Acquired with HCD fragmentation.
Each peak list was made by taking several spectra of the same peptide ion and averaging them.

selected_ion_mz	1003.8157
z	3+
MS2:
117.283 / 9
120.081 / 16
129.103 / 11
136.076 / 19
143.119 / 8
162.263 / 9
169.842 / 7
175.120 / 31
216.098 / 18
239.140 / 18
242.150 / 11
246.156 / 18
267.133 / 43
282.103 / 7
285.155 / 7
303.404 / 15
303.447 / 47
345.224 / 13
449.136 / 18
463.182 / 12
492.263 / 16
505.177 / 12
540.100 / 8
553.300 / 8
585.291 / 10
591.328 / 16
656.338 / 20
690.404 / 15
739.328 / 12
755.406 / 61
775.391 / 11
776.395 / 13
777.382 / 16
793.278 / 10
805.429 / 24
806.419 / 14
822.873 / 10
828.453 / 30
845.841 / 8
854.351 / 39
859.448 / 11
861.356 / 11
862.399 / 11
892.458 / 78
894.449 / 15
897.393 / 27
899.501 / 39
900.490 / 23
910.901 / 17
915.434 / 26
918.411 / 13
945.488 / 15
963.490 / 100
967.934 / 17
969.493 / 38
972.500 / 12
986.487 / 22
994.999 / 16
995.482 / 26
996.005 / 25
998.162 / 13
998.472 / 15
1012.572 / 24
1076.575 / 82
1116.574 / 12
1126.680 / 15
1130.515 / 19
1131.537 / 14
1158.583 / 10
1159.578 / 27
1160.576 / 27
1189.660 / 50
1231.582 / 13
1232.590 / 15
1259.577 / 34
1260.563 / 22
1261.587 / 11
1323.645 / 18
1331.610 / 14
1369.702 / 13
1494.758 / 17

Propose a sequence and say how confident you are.
VERAEAVC(cam)SQEAM(ox)DDIILASDVVM(ox)VAR
Confidence: near certain, 99%

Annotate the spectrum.
  175.120 y1
  216.098 internal-SQ
  246.156 y2
  345.224 y3
  449.136 internal-AM(ox)DD
  492.263 y4
  505.177 internal-C(cam)SQE
  585.291 b5
  591.328 y5
  656.338 b6
  690.404 y6
  739.328 b13 2+
  755.406 b7
  805.429 y7
  828.453 y8-CH4SO
  845.841 b15-NH3 2+
  854.351 b15 2+
  892.458 y8
  899.501 y9-CH4SO
  900.490 y9-CH4SO isotope
  910.901 b16 2+
  915.434 b8
  945.488 y9-H2O
  963.490 y9
  995.482 y18-H2O 2+
  1012.572 y10-CH4SO
  1076.575 y10
  1130.515 b10
  1131.537 b10 isotope
  1189.660 y11
  1231.582 a11
  1232.590 a11 isotope
  1259.577 b11
  1260.563 b11 isotope
  1261.587 b11 2nd isotope

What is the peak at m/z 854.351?
The signal at m/z 854.351 is annotated b15 2+: the first 15 residues (VERAEAVCSQEAMDD), charge 2+.